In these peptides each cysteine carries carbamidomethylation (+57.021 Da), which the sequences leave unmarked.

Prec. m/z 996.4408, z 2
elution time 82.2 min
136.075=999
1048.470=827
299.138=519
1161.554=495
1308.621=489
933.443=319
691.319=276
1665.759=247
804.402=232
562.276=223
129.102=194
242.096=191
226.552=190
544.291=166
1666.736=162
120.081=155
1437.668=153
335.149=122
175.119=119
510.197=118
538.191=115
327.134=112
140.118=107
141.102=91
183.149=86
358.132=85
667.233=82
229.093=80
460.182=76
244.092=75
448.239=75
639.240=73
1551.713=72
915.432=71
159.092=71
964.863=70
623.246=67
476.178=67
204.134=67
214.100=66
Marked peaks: {"y1": 175.119, "y2": 335.149, "y4": 562.276, "y5": 691.319, "y6": 804.402, "y7": 933.443, "y8": 1048.470, "y9": 1161.554, "y10": 1308.621, "y11": 1437.668, "y12": 1551.713, "y14": 1665.759, "b2": 327.134, "y7-H2O": 915.432, "b5-NH3": 538.191, "b6-NH3": 667.233, "a2": 299.138, "internal GGN": 229.093, "internal NE": 244.092, "imm. F": 120.081, "imm. Y": 136.075}
Sequences that fit:
- YYGGNEFIDEIENLCR: almost certain
Chemical formula: C87H126N22O30S
Calculated monoisotopic mass: 1990.8731 Da
Matched intensity: 74%
Cleavages seen: 12 of 15
Residues whose order the peaks leave open: N13-L14

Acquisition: The sample was sourced from Arabidopsis thaliana. The study asks how root TGA1 and TGA4 transcription factors integrate shoot-derived nitrogen deficiency signals (CEPD1, CEPD2, CEPDL2) and sufficiency signals (GrxS1-S8) to regulate high-affinity nitrate uptake in Arabidopsis. Protease used: trypsin. Mass spectrometer Orbitrap Exploris 480, fragmentation HCD.